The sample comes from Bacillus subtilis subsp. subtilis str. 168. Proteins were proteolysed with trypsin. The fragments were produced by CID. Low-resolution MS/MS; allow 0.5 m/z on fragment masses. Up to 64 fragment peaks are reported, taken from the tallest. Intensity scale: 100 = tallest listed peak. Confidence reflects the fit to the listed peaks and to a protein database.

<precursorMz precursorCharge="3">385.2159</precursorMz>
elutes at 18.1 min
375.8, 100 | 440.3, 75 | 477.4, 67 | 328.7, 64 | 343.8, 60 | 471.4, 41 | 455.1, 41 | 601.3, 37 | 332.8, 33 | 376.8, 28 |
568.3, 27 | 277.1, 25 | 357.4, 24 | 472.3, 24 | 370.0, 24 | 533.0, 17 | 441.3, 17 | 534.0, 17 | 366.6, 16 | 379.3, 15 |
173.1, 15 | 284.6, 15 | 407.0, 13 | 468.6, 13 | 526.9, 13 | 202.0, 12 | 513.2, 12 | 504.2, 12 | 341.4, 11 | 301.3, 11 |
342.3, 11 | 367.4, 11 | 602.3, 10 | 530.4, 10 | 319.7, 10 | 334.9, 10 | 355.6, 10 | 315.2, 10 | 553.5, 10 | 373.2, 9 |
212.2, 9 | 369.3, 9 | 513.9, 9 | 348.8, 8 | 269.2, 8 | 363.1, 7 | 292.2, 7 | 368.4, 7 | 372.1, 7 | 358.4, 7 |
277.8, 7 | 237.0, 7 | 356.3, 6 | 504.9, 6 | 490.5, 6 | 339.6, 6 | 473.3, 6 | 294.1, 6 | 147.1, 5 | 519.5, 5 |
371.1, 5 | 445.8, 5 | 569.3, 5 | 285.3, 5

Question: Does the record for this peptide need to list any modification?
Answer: No reportable modification.

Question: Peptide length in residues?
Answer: The peptide has 10 residues.

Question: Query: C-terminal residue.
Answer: K, lysine.

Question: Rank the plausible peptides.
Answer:
1. SLRDELGHVK (confidence 0.99)

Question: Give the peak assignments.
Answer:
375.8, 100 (unassigned) | 440.3, 75 (y4) | 477.4, 67 (y8^2) | 328.7, 64 (unassigned) | 343.8, 60 (unassigned) | 471.4, 41 (unassigned) | 455.1, 41 (b8^2) | 601.3, 37 (b5) | 332.8, 33 (unassigned) | 376.8, 28 (unassigned) |
568.3, 27 (unassigned) | 277.1, 25 (y5^2) | 357.4, 24 (b3) | 472.3, 24 (unassigned) | 370.0, 24 (unassigned) | 533.0, 17 (unassigned) | 441.3, 17 (y4 iso1) | 534.0, 17 (unassigned) | 366.6, 16 (unassigned) | 379.3, 15 (unassigned) |
173.1, 15 (a2) | 284.6, 15 (unassigned) | 407.0, 13 (unassigned) | 468.6, 13 (unassigned) | 526.9, 13 (unassigned) | 202.0, 12 (unassigned) | 513.2, 12 (unassigned) | 504.2, 12 (b9^2) | 341.4, 11 (unassigned) | 301.3, 11 (b5^2) |
342.3, 11 (unassigned) | 367.4, 11 (unassigned) | 602.3, 10 (b5 iso1) | 530.4, 10 (unassigned) | 319.7, 10 (unassigned) | 334.9, 10 (unassigned) | 355.6, 10 (unassigned) | 315.2, 10 (unassigned) | 553.5, 10 (y5) | 373.2, 9 (unassigned) |
212.2, 9 (unassigned) | 369.3, 9 (unassigned) | 513.9, 9 (unassigned) | 348.8, 8 (unassigned) | 269.2, 8 (unassigned) | 363.1, 7 (unassigned) | 292.2, 7 (unassigned) | 368.4, 7 (unassigned) | 372.1, 7 (unassigned) | 358.4, 7 (b3 iso1) |
277.8, 7 (unassigned) | 237.0, 7 (unassigned) | 356.3, 6 (unassigned) | 504.9, 6 (unassigned) | 490.5, 6 (unassigned) | 339.6, 6 (unassigned) | 473.3, 6 (unassigned) | 294.1, 6 (unassigned) | 147.1, 5 (y1) | 519.5, 5 (unassigned) |
371.1, 5 (unassigned) | 445.8, 5 (unassigned) | 569.3, 5 (unassigned) | 285.3, 5 (unassigned)

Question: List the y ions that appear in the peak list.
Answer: y1, y4, y5 and y8.

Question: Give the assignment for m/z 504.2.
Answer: That's b9^2 at m/z 504.2, in other words the first 9 residues (SLRDELGHV), charge 2+.